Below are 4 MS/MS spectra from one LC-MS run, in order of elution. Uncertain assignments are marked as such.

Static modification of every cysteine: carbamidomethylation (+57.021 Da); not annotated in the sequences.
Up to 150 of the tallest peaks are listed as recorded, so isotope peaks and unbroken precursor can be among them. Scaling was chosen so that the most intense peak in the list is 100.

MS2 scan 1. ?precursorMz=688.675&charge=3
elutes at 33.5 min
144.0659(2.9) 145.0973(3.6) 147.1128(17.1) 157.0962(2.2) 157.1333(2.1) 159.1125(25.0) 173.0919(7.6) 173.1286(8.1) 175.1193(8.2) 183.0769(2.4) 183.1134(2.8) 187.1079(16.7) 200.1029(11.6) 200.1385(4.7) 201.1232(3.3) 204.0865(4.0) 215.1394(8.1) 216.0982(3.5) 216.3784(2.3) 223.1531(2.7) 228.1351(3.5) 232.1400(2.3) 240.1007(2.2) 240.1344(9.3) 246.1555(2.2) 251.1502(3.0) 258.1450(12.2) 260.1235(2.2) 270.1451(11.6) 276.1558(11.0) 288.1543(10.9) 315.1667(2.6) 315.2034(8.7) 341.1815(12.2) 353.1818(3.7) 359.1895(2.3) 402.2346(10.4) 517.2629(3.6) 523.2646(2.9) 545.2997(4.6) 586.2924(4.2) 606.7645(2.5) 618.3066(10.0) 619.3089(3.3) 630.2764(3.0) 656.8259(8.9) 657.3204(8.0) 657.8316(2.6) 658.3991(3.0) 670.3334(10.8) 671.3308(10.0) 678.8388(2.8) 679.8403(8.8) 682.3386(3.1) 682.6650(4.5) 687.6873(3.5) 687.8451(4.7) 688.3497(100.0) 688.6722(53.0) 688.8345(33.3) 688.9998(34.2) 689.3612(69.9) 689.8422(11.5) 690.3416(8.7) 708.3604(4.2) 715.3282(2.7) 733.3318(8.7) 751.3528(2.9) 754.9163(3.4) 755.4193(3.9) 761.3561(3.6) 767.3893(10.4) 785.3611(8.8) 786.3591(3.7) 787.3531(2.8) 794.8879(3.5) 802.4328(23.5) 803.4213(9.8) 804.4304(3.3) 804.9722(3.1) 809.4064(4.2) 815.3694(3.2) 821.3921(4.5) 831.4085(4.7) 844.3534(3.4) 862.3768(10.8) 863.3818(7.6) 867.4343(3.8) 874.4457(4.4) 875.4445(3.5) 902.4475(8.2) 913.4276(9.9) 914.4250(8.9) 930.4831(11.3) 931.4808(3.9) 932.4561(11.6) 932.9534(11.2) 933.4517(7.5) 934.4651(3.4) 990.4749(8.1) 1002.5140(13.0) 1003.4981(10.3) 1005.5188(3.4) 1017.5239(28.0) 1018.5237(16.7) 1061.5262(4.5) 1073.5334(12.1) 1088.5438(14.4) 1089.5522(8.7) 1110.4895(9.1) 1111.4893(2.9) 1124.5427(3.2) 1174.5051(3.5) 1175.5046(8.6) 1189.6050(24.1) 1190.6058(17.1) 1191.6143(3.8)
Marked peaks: y1 = 147.1128; b2-NH3 = 183.0769; b2 = 200.1029; y2-H2O = 258.1450; y2 = 276.1558; parent-H2O+++ = 682.3386; parent-NH3+++ = 682.6650; y6-H2O = 715.3282; y6 = 733.3318; b6 = 761.3561; b14-NH3++ = 821.3921; y7 = 862.3768; y7 isotope = 863.3818; b7 = 874.4457; b7 isotope = 875.4445; y15++ = 932.4561; y15++ isotope = 932.9534; y15++ 2nd isotope = 933.4517; y8 = 990.4749; b8 = 1002.5140; b9 = 1073.5334
First choice: AQFERELQAKEEQAEEK selected as M+1
Chance of being right: 0.99

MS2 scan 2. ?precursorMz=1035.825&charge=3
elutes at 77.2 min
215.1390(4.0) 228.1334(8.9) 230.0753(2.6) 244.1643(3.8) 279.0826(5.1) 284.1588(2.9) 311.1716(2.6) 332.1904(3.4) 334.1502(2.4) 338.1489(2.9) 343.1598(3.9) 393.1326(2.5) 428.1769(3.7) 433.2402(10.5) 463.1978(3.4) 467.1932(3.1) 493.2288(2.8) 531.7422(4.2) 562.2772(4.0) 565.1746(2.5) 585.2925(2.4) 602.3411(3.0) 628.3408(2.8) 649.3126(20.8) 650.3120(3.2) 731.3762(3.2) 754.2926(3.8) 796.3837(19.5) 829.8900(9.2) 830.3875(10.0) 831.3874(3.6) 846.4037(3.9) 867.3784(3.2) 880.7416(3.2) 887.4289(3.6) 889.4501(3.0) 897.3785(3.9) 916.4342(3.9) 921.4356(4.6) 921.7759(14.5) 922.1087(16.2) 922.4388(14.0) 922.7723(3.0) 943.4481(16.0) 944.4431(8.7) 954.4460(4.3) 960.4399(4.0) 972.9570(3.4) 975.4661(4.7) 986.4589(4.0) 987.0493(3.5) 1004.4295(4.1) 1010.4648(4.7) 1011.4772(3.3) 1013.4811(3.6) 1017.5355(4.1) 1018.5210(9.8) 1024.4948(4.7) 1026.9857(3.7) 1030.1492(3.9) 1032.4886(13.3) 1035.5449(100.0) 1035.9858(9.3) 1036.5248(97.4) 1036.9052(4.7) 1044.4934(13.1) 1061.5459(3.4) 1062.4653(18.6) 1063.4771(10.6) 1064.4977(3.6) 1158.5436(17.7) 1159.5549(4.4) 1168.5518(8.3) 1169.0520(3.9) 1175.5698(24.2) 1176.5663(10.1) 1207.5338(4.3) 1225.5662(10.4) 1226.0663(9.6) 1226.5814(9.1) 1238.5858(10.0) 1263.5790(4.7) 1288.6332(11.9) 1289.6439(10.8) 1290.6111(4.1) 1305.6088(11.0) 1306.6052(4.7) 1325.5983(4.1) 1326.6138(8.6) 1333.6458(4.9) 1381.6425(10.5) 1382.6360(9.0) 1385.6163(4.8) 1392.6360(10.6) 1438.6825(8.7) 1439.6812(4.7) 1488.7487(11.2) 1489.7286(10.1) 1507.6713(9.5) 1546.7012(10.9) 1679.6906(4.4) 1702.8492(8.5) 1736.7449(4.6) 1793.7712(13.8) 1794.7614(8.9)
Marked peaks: b2 = 228.1334; b3 = 343.1598; internal DPSQ = 428.1769; y9++ = 531.7422; y5 = 602.3411; y6 = 731.3762; y7 = 846.4037; y25+++ = 921.4356; y25+++ isotope = 921.7759; y25+++ 2nd isotope = 922.1087; y25+++ 3rd isotope = 922.4388; y8 = 975.4661; y9 = 1062.4653; y9 isotope = 1063.4771; y10-NH3 = 1158.5436; y10-NH3 isotope = 1159.5549; y10 = 1175.5698; y10 isotope = 1176.5663; y22++ = 1225.5662; y22++ isotope = 1226.0663; y11 = 1288.6332; y11 isotope = 1289.6439; y25++ = 1381.6425; y13 = 1488.7487
First choice: LNDPSQDDDDSTVTISLIISEDENGQKR selected as M+1
Chance of being right: 0.90

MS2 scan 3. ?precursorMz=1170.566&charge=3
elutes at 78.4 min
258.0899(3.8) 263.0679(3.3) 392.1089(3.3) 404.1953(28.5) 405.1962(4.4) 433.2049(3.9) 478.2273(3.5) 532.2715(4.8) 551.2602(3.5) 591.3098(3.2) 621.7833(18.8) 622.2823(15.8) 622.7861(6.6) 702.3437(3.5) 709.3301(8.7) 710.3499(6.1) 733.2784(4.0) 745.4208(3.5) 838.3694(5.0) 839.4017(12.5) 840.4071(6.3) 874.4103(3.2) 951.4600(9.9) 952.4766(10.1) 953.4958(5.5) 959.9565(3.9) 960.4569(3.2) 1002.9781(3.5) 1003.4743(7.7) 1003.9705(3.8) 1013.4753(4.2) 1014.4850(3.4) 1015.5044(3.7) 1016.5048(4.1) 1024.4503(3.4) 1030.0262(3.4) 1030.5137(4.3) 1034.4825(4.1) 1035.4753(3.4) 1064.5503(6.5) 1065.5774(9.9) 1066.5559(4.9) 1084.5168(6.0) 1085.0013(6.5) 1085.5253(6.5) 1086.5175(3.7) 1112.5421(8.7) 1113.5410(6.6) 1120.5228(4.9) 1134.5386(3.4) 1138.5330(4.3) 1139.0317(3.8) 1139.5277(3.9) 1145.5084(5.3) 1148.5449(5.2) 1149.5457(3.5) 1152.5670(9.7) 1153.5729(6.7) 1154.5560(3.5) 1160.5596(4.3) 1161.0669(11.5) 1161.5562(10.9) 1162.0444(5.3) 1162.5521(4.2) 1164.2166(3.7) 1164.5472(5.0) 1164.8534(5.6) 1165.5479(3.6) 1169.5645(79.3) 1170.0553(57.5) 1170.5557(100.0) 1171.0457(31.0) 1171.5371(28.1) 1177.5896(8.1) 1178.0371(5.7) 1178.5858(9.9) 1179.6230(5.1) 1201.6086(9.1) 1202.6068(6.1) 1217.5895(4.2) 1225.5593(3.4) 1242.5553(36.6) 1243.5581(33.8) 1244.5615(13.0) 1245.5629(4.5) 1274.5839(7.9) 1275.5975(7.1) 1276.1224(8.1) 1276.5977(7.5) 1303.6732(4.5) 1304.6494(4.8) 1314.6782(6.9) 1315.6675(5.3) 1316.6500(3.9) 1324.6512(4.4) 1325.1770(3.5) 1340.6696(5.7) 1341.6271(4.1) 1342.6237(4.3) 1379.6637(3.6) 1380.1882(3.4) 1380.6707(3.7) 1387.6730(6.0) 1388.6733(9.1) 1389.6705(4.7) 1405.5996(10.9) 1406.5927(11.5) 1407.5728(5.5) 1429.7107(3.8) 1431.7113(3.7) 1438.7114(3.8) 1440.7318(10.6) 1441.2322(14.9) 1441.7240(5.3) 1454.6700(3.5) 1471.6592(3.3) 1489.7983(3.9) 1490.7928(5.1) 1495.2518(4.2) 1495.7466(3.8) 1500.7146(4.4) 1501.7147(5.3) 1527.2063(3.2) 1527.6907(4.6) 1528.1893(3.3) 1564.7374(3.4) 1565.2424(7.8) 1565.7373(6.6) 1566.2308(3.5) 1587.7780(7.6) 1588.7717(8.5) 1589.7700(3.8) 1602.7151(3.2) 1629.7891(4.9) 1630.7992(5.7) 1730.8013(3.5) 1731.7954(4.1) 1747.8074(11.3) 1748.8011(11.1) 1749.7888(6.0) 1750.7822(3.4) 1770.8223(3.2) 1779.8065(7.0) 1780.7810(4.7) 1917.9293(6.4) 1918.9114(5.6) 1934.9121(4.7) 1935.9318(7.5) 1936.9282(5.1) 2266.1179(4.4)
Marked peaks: b2 = 263.0679; b3 = 392.1089; y6 = 702.3437; b6 = 733.2784; y13++ = 745.4208; y7 = 839.4017; y7 isotope = 840.4071; y8 = 952.4766; y18++ = 1030.5137; y9 = 1065.5774; parent-H2O+++ = 1164.2166; parent-H2O+++ isotope = 1164.5472; y21++ = 1217.5895; y23++ = 1324.6512; y24-H2O++ = 1379.6637; y24-NH3++ = 1380.1882; y24++ = 1388.6733; y25-NH3++ = 1429.7107; y26++ = 1495.2518; y26++ isotope = 1495.7466
First choice: M[+15.9949]DEQNVQDVNFLHGCTN[+0.9840]PTLILIHQDINGR selected as M+1
Chance of being right: 0.50
Alternatives: M[+15.9949]DEQNVQDVN[+0.9840]FLHGCTNPTLILIHQDINGR selected as M+1 [0.40]; another sequence or form [0.10]

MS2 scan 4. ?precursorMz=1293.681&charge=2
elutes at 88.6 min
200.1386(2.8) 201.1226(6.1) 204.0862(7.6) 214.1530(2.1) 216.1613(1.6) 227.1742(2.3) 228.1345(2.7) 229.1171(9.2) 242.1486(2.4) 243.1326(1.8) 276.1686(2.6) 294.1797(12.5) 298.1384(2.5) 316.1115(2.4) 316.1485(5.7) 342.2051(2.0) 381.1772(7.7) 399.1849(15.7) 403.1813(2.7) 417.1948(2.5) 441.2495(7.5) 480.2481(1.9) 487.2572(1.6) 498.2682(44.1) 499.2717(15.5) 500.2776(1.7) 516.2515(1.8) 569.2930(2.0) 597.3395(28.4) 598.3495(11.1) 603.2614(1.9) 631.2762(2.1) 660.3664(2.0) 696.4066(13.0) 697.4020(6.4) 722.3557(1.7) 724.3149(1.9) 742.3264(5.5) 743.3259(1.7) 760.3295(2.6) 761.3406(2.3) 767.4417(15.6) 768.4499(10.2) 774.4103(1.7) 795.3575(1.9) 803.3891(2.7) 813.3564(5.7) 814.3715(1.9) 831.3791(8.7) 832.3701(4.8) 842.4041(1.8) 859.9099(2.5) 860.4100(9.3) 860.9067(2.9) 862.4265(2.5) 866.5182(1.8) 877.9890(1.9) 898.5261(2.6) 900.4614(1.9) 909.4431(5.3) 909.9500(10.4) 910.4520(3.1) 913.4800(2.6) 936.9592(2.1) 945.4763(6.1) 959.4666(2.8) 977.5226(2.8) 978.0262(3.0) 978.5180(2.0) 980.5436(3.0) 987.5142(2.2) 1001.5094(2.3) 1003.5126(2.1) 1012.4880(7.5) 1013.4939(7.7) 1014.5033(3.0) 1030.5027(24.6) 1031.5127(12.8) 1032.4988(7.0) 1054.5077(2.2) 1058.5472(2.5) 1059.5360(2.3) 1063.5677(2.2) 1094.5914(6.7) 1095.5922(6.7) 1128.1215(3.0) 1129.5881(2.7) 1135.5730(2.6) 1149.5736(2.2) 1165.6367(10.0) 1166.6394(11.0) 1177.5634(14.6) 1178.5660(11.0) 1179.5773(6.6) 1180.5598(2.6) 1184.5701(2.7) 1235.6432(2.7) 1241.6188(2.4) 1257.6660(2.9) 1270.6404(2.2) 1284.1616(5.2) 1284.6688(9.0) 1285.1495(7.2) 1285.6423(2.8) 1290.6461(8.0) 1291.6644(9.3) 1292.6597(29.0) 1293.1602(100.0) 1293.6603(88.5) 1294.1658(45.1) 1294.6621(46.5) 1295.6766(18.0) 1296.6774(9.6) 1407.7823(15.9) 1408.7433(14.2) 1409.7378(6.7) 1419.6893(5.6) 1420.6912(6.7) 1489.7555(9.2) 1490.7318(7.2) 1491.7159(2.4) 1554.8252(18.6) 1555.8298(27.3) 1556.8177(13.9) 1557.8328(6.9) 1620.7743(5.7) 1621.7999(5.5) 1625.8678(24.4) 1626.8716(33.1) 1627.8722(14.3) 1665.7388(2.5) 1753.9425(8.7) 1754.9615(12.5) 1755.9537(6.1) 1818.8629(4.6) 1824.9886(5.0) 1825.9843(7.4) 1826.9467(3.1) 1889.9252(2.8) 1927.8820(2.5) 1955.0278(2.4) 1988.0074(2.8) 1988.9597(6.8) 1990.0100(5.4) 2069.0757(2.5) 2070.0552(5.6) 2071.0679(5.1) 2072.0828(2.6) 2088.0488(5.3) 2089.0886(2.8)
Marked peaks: internal AK = 200.1386; a2 = 201.1226; b2 = 229.1171; internal IE = 243.1326; y2-H2O = 276.1686; y2 = 294.1797; b3-H2O = 298.1384; internal DEA = 316.1115; b3 = 316.1485; b4-H2O = 399.1849; internal STVD = 403.1813; b4 = 417.1948; y3 = 441.2495; y4 = 498.2682; y4 isotope = 499.2717; y4 2nd isotope = 500.2776; y5 = 597.3395; y6 = 696.4066; b7-H2O = 742.3264; b7-H2O isotope = 743.3259; b7 = 760.3295; y7 = 767.4417; y7 isotope = 768.4499; b8-H2O = 813.3564; b8 = 831.3791; b16++ = 859.9099; b16++ isotope = 860.4100; b16++ 2nd isotope = 860.9067; y8 = 866.5182; b17++ = 909.4431; b17++ isotope = 909.9500; b17++ 2nd isotope = 910.4520; b9 = 959.4666; y18++ = 977.5226; y18++ isotope = 978.0262; y9 = 980.5436; b10-H2O = 1012.4880; b10-H2O isotope = 1013.4939; b10-H2O 2nd isotope = 1014.5033; b10 = 1030.5027; b10 isotope = 1031.5127; y10 = 1094.5914; y10 isotope = 1095.5922; a11 = 1149.5736; y11 = 1165.6367; y11 isotope = 1166.6394; b11 = 1177.5634; b11 isotope = 1178.5660; b11 2nd isotope = 1179.5773; parent-NH3++ = 1284.1616; parent-NH3++ isotope = 1284.6688; b12 = 1290.6461; parent++ = 1292.6597; parent++ isotope = 1293.1602; parent++ 2nd isotope = 1293.6603; parent++ 3rd isotope = 1294.1658; y13 = 1407.7823; b13 = 1419.6893; b13 isotope = 1420.6912; b14 = 1490.7318; y14 = 1554.8252; y14 isotope = 1555.8298; y15 = 1625.8678; y15 isotope = 1626.8716; y15 2nd isotope = 1627.8722; y16 = 1753.9425; y17 = 1824.9886; y17 isotope = 1825.9843; b19 = 1988.0074; y19 = 2069.0757; b20-NH3 = 2070.0552; b20-NH3 isotope = 2071.0679; b20-NH3 2nd isotope = 2072.0828
First choice: DLSTVDEAKAFIEANNVAVVGFFK selected as M+2
Chance of being right: 0.95

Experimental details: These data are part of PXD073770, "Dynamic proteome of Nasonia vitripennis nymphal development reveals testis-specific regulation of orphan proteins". This one is from Nasonia vitripennis. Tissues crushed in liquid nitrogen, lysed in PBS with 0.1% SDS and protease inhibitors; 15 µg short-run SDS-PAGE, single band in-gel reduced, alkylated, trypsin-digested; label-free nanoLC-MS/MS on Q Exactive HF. Enzyme: trypsin. Acquisition was done on Q Exactive HF.